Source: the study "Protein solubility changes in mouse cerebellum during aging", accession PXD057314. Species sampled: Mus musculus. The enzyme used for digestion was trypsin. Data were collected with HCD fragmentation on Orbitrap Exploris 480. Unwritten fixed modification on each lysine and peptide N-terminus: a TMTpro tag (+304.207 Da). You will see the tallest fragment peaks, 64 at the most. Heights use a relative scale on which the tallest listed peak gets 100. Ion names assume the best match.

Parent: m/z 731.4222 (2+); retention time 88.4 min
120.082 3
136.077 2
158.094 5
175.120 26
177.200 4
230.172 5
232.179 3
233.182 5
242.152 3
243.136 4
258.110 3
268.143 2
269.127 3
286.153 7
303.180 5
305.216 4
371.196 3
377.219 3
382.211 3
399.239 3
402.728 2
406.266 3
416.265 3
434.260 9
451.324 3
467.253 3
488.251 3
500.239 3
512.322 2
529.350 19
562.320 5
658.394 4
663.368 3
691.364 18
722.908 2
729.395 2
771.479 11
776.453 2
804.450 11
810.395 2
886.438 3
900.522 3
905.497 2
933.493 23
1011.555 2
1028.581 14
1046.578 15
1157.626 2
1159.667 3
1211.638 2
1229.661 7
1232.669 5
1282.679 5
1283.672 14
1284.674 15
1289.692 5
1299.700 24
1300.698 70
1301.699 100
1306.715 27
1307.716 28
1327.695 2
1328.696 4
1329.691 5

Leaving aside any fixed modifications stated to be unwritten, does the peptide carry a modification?
No, none.

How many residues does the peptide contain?
The peptide has 9 residues.

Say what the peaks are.
175.120 → y1 +R
303.180 → y2 +Q
416.265 → y3 +L
529.350 → y4 +L
658.394 → y5 +E
771.479 → y6 +L
900.522 → y7 +E
1028.581 → y8 +Q
434.260 → b1 +E
562.320 → b2 +Q
691.364 → b3 +E
804.450 → b4 +L
933.493 → b5 +E
1046.578 → b6 +L
1159.667 → b7 +L
158.094 → y1-NH3
286.153 → y2-NH3
399.239 → y3-NH3
512.322 → y4-NH3
1011.555 → y8-NH3
406.266 → a1
663.368 → a3
776.453 → a4
905.497 → a5
722.908 → parent-NH3^2
371.196 → int(QEL)
500.239 → int(QELE)
305.216 → whole tag

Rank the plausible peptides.
EQELELLQR [0.99]

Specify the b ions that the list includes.
b1, b2, b3, b4, b5, b6 and b7.